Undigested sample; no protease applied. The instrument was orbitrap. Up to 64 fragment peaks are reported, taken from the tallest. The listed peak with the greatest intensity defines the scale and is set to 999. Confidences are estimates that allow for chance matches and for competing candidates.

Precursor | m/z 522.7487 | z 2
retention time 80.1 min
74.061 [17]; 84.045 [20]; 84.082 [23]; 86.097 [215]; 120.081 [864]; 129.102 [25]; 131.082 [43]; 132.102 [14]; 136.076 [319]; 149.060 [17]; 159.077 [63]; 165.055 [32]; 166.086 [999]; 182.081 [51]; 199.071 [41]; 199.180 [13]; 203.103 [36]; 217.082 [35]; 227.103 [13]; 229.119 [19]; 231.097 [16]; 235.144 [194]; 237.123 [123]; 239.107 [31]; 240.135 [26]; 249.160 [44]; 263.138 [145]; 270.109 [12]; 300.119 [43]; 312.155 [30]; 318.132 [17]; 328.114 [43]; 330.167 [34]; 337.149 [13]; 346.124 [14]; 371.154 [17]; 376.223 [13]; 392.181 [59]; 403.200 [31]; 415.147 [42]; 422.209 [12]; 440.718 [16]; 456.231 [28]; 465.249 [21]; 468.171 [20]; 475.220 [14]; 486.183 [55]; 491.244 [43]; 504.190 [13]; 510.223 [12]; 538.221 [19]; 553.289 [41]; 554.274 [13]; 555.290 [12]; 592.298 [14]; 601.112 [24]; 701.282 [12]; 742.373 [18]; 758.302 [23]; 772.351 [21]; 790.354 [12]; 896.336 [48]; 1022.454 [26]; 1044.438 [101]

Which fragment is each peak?
166.086 is y1 +F, 237.123 is y2 +A, 263.138 is b2 +VY, 376.223 is b3 +I, 592.298 is b5 +DT, 790.354 is b7-H2O, 235.144 is a2, 131.082 is internal-SA-CO, 159.077 is internal-SA, 199.071 is internal-DT-H2O, 203.103 is internal-TE-CO, 217.082 is internal-DT, 229.119 is internal-ID, 231.097 is internal-TE, 312.155 is internal-IDT-H2O, 328.114 is internal-DTE-H2O, 330.167 is internal-IDT, 346.124 is internal-DTE, 392.181 is internal-YID, 74.061 is immonium T, 84.045 is immonium E-H2O, 86.097 is immonium L/I, 120.081 is immonium F, 136.076 is immonium Y

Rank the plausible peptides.
VYIDTESAF
Est. probability: 0.99

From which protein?
DNA repair protein RAD51 homolog 2 (RAD51B, O15315), residues 139 to 147.